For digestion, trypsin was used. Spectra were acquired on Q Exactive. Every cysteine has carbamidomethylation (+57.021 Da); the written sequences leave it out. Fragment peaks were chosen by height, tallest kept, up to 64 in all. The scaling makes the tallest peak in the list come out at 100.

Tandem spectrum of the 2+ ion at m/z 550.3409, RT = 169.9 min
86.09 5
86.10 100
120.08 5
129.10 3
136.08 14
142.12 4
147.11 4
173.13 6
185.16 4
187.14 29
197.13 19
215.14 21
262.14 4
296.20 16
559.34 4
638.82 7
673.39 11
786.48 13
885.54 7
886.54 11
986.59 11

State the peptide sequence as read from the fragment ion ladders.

For the precursor at m/z 550.3409 in charge state 2+, the neutral mass is 1098.667 Da.

Reading from the C-terminal end, the y series starts at water plus a proton (19.018):
y1 147.11: +128.09 = K
y2 262.14: +115.03 = D
y(n) 559.34: +297.20 = a stretch that the mass alone does not identify
y(n) 673.39: +114.05 = N
y(n) 786.48: +113.09 = L/I
y(n) 885.54: +99.06 = V
y(n) 986.59: +101.05 = T
Last y ion to whole peptide (MH+): 113.08 = L/I

These steps get as far as LTVLN<gap 297.20>DK, leaving the gaps open. L stands for leucine or isoleucine, which have the same mass.

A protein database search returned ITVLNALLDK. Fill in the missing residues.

- ALL: calculated 297.205, observed 297.20
Total: 1098.665 Da calculated, 1098.667 Da from the precursor.

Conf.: 0.99
Fragment ions: 86.10: immonium L/I, 187.14: a_2+, 215.14: b_2+, 197.13: b_2-H2O+, 296.20: b_3-H2O+, 786.48: y_7+, 673.39: y_6+, 986.59: y_9+, 885.54: y_8+, 559.34: y_5+, 147.11: y_1+, 262.14: y_2+, 129.10: y_1-H2O+